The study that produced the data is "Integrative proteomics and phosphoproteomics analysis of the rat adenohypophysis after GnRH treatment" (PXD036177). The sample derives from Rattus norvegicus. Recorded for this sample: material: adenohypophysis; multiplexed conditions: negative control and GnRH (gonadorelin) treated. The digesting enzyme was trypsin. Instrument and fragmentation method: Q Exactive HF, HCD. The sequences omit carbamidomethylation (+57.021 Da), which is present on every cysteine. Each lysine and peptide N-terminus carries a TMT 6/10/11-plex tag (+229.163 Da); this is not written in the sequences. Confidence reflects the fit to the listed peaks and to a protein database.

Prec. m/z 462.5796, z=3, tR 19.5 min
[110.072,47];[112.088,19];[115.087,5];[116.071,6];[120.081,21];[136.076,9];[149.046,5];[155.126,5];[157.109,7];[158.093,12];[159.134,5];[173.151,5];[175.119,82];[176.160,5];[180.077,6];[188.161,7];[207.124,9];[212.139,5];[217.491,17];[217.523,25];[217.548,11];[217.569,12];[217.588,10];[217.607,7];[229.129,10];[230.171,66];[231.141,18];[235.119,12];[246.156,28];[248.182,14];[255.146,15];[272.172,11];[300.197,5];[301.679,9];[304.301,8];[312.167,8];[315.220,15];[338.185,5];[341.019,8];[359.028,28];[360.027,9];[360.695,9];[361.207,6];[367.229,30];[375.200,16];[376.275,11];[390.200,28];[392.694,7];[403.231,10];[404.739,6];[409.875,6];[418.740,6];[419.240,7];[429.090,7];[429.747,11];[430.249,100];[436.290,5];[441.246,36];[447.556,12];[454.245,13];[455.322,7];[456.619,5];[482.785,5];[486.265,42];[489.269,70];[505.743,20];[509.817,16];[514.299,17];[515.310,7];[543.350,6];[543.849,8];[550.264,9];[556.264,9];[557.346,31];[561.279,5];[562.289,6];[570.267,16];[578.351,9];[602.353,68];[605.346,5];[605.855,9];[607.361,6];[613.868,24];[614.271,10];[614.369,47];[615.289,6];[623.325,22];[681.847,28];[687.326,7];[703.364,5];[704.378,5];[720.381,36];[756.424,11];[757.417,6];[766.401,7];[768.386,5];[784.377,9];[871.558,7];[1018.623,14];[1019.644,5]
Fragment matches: y1 +R = 175.119; y3 +VE = 403.231; y4 +M[+15.9949] = 550.264; y5 +H = 687.326; y6 +P = 784.377; y6++ = 392.694; b1 +C = 390.200; b2 +V = 489.269; b3 +L = 602.353; b5++ +PH = 418.740; y1-H2O = 157.109; y1-NH3 = 158.093; y4-CH4SO = 486.265; y5-CH4SO = 623.325; y6-CH4SO = 720.381; y6-CH4SO++ = 360.695; parent-CH4SO+++ = 441.246; imm H = 110.072; imm R-NH3 = 112.088; cleaved tag = 230.171
Interpretation: CVLPHM[+15.9949]VER [firm]
PTMs: oxidation on M6
Calculated monoisotopic mass: 1384.7158 Da
Share of listed intensity explained: 38%
Organism: Rattus norvegicus